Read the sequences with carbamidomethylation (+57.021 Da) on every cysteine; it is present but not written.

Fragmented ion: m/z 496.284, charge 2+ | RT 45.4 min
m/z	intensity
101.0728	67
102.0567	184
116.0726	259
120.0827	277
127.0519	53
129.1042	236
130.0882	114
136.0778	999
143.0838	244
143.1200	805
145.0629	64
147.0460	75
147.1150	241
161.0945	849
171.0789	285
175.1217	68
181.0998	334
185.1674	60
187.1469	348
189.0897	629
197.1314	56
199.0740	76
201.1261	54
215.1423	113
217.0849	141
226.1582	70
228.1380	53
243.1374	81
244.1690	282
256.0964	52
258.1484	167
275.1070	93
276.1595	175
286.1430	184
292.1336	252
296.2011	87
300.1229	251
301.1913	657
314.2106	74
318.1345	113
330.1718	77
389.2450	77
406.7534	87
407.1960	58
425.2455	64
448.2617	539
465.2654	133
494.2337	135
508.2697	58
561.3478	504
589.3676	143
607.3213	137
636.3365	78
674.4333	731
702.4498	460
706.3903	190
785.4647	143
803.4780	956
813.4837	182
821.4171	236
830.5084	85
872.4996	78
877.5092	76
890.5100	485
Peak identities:
y1	147.1150
y2	244.1690
y3	301.1913
y4	448.2617
y5	561.3478
y6	674.4333
y7	803.4780
y8	890.5100
b2	189.0897
b3	318.1345
y1-H2O	129.1042
y1-NH3	130.0882
y2-H2O	226.1582
y7-H2O	785.4647
y8-H2O	872.4996
b2-H2O	171.0789
b3-H2O	300.1229
a2	161.0945
internal SE-H2O	199.0740
internal EL-CO	215.1423
internal SE	217.0849
internal EL	243.1374
internal SEL	330.1718
immonium E	102.0567
immonium F	120.0827
Proposed sequence: TSELLFGPK 0.99
Modifications: none
Elemental formula: C46H74N10O14
Theoretical neutral mass: 990.5386 Da
Backbone bonds with an ion: 8 of 8
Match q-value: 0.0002
From protein: UvrABC system protein C (uvrC, A0A2R8A1T7)
Taxon: Carnobacterium divergens
Neutral mass: 990.553 Da

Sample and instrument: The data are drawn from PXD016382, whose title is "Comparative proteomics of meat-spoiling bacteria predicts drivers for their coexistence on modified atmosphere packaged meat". Conditions of this sample: material: bacterial cells; medium: meat simulation medium; time: exponential growth phase. Digestion protease: trypsin. Instrument: Q Exactive HF-X; fragmentation: HCD.